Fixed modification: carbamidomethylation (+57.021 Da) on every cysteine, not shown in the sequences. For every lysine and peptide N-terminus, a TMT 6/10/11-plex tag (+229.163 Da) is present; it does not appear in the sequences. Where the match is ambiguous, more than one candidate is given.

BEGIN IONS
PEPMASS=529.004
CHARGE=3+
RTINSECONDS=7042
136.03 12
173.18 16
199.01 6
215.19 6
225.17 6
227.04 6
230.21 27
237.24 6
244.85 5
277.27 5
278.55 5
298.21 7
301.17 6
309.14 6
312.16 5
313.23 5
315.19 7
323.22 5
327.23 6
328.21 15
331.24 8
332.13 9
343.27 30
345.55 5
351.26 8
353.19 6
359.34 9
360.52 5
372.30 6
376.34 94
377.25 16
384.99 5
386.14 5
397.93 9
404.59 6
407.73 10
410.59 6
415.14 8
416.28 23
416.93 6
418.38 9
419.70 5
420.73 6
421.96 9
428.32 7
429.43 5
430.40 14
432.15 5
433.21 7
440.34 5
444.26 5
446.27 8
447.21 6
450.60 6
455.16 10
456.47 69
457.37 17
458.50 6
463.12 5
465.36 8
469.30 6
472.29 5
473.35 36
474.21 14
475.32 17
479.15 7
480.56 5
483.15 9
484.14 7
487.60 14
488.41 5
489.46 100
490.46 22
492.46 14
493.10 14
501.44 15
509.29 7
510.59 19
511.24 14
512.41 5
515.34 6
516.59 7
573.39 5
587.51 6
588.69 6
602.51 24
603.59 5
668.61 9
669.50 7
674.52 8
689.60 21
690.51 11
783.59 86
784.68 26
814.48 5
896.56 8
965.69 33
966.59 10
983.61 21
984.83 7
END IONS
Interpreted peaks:
376.34: y1
489.46: y2
602.51: y3
689.60: y4
343.27: b1
456.47: b2
668.61: b4
783.59: b5
896.56: b6
983.61: b7
492.46: b7^2
359.34: y1-NH3
377.25: y1 13C
457.37: b2 13C
490.46: y2 13C
603.59: y3 13C
690.51: y4 13C
784.68: b5 13C
Putative peptide: LIPDDLSLLK (near certain, 99%)
Molecular formula: C68[13C]8H131N13[15N]2O20 | Bonds covered: 8 of 9 | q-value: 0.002 | Source protein: NFATC2-interacting protein (NFATC2IP, Q8NCF5) | Location: 136-145 | Taxon: Homo sapiens | Precursor neutral mass: 1583.990 Da | Order not fixed by the main ion series: P3-D4

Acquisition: The sample was sourced from Homo sapiens. Digestion: trypsin. MS instrument: Orbitrap Fusion | fragmentation: HCD. Fragment masses are of low resolution, good to about 0.5 m/z.